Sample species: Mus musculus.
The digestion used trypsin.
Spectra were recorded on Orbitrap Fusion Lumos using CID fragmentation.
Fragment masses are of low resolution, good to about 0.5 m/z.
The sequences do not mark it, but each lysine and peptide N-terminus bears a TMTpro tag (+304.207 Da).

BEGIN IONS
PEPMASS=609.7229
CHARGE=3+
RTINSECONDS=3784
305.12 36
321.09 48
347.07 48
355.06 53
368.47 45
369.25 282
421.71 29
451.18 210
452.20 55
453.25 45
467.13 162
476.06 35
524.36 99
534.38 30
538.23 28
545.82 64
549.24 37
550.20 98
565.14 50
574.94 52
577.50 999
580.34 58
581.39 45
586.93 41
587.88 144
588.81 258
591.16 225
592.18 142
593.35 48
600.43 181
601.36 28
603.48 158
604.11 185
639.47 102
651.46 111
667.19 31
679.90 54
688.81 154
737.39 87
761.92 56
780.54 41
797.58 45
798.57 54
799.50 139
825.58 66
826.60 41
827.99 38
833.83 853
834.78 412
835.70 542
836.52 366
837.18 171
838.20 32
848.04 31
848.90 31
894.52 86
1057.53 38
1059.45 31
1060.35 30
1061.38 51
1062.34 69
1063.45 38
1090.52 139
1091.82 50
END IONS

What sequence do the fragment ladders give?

Precursor m/z = 609.7229, charge = 3+, neutral mass = 1826.147 Da.

y series, C-terminal end first, starting from the mass of water plus a proton (19.018):
y1 451.18: +432.16 = K(+304.21)
y2 550.20: +99.02 = V
y3 651.46: +101.26 = T
y4 780.54: +129.08 = E
y5 894.52: +113.98 = N
y7 1090.52: +196.00 = a mass that would fit P + V
The gap from the last y ion to the whole peptide (MH+) is 736.63, which corresponds to K(+304.21) with the terminal +304.21

That gives K[gap 196.00]NETVK; these steps do not settle the rest.

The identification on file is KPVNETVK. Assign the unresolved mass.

The gap of 196.00 is PV, calculated 196.121.
Its calculated mass is 1826.145 Da, and the precursor gives 1826.147.

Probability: 99%
Assigned peaks:
369.25  b1^2
588.81  b5^2
451.18  y1
467.13  b3^2
688.81  b7^2
1090.52  y7
651.46  y3
639.47  b6^2
524.36  b4^2
550.20  y2
737.39  b1
894.52  y5
545.82  y7^2
452.20  y1 13C
780.54  y4